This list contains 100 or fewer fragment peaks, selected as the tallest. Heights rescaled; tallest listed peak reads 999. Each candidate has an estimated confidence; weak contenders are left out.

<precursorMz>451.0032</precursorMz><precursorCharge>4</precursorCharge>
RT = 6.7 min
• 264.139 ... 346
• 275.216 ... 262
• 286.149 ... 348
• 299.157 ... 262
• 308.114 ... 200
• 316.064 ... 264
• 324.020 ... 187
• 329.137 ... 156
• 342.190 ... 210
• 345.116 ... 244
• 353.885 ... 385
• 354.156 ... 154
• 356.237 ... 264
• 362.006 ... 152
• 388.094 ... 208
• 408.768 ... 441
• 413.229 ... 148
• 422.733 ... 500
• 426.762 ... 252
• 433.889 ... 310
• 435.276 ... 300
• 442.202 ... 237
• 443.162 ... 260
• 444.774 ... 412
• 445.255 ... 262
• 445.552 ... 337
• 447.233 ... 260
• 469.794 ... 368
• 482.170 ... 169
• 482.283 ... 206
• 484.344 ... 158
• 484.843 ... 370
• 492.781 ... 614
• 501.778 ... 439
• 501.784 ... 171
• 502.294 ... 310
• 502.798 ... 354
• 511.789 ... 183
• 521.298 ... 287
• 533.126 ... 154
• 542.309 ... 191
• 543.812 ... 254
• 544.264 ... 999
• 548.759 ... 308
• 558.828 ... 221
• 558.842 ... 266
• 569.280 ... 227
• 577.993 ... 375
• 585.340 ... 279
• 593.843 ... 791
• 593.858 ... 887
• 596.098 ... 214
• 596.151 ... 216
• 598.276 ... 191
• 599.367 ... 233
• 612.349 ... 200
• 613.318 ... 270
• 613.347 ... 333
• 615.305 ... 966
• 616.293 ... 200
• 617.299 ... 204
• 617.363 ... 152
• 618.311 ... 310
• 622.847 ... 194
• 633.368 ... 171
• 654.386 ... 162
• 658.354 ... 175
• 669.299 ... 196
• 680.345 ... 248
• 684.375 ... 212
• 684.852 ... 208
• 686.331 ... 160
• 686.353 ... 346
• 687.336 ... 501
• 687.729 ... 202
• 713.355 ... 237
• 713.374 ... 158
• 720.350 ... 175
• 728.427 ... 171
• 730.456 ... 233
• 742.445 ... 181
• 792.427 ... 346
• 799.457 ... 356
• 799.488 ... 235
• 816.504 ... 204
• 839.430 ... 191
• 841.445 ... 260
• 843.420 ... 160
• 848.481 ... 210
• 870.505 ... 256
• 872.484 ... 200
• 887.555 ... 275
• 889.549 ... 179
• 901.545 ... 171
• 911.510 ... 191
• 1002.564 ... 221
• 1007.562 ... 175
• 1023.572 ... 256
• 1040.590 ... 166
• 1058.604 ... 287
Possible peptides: {"AARNMAALDAADRAKKK": 0.90}
Source protein: CDP-diacylglycerol--inositol 3-phosphatidyltransferase (Cdipt, Q8VDP6)
Position in protein: 197-213
Species: Mus musculus
Measured neutral mass: 1799.984 Da
Annotation: [(342.190, "internal-ARN"), (356.237, "internal-RAK"), (413.229, "b4"), (435.276, "y8-H2O++"), (492.781, "y9-H2O++"), (501.784, "y9++"), (544.264, "b5"), (585.340, "y11-NH3++"), (593.843, "y11++"), (598.276, "b6-NH3"), (615.305, "b6"), (686.331, "b7"), (728.427, "y6-NH3"), (799.488, "y7-NH3"), (816.504, "y7"), (870.505, "y8-NH3"), (887.555, "y8"), (1002.564, "y9")]

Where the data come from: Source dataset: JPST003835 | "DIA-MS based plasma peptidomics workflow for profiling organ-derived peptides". Origin (species): Mus musculus. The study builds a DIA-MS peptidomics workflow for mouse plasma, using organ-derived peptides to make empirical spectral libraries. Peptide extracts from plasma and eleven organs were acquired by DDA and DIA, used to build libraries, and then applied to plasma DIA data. Sample details: material: liver; extract: endogenous peptide extract. No protease digestion was performed before the peptides were measured. The measurements were made on timsTOF HT.